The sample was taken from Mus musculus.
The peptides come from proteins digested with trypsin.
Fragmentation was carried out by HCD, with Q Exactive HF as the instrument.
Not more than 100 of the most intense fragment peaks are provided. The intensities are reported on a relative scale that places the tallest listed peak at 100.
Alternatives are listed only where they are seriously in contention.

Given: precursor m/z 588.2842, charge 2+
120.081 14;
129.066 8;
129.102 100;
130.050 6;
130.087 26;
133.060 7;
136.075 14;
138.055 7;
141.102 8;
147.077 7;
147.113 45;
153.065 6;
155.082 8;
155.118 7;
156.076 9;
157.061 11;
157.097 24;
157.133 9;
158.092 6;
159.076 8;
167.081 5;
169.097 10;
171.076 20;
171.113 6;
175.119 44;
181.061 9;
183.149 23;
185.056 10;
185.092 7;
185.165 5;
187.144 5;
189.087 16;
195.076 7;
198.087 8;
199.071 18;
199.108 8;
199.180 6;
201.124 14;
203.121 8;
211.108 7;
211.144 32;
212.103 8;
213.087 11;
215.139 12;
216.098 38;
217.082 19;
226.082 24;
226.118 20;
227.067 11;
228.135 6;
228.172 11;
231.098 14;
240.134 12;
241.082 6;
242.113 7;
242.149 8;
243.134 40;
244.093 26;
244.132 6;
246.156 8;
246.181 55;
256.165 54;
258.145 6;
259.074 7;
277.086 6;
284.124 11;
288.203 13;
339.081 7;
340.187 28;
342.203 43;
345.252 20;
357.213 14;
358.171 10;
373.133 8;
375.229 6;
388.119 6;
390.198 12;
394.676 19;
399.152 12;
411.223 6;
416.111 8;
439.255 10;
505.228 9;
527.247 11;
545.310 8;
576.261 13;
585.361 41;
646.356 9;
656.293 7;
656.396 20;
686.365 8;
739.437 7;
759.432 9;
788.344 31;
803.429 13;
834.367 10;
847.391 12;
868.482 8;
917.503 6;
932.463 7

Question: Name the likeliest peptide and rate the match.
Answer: NEEM(+15.99)APIEVK
P(correct): 99%

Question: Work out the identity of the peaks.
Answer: y1-H2O (129.102), y1-NH3 (130.087), y1 (147.113), a2 (216.098), b2-H2O (226.082), b2-NH3 (227.067), y2-H2O (228.172), b2 (244.093), y2 (246.181), internal PIE (340.187), internal IEV (342.203), y3-H2O (357.213), b3 (373.133), y3 (375.229), internal APIE (411.223), internal PIEV (439.255), y5 (585.361), y6 (656.396), y7-CH4SO (739.437), y7 (803.429), y8-CH4SO (868.482), y8 (932.463)

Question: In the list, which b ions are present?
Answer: b2 and b3.

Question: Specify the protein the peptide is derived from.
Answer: 3-ketoacyl-CoA thiolase, mitochondrial (Acaa2, Q8BWT1), residues 200 to 209.

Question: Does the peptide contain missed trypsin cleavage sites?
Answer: No missed sites.